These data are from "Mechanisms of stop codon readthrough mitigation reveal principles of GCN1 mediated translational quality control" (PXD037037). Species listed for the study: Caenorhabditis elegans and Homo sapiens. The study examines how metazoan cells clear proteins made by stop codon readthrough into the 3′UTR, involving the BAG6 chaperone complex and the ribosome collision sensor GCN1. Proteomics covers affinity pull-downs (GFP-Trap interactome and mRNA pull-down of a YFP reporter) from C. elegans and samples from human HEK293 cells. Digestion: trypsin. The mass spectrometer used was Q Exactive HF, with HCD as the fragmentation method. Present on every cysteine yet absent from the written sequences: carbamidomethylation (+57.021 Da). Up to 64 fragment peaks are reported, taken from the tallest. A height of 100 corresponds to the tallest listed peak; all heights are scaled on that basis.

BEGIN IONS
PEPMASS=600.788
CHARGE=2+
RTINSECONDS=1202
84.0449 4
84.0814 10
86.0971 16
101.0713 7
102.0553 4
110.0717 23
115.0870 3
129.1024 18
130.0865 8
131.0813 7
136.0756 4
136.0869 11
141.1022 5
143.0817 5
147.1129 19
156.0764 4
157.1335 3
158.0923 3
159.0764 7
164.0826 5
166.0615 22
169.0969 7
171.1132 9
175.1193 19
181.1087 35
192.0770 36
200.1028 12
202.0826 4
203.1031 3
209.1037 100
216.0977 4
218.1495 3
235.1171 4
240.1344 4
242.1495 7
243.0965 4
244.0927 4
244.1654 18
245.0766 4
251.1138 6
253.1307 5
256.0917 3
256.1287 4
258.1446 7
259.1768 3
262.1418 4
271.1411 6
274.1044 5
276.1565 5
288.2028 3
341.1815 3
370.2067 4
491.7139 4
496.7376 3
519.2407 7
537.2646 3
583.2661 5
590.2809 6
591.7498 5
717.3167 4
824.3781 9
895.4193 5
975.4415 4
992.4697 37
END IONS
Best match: AHPASFANEEK, probability 99%
PTMs: none
Chemical formula: C52H77N15O18
Calculated mass: 1199.5571 Da
Intensity explained: 56%
Backbone bonds with an ion: 7 of 10
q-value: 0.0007
Protein: NOT2/NOT3/NOT5 C-terminal domain-containing protein (tag-153, H2L031)
Taxon: Caenorhabditis elegans
Neutral mass: 1199.561 Da
Assignments: [(147.11, "y1"), (276.16, "y2"), (519.24, "y4"), (590.28, "y5"), (824.38, "y7"), (895.42, "y8"), (992.47, "y9"), (496.74, "y9++"), (209.10, "b2"), (129.10, "y1-H2O"), (130.09, "y1-NH3"), (258.14, "y2-H2O"), (975.44, "y9-NH3"), (181.11, "a2"), (131.08, "int. AS-CO"), (141.10, "int. PA-CO"), (159.08, "int. AS"), (169.10, "int. PA"), (216.10, "int. NE-CO"), (235.12, "int. HP"), (244.09, "int. NE"), (256.13, "int. PAS"), (84.04, "Imm-E-H2O"), (84.08, "Imm-K-NH3"), (102.06, "Imm-E"), (110.07, "Imm-H")]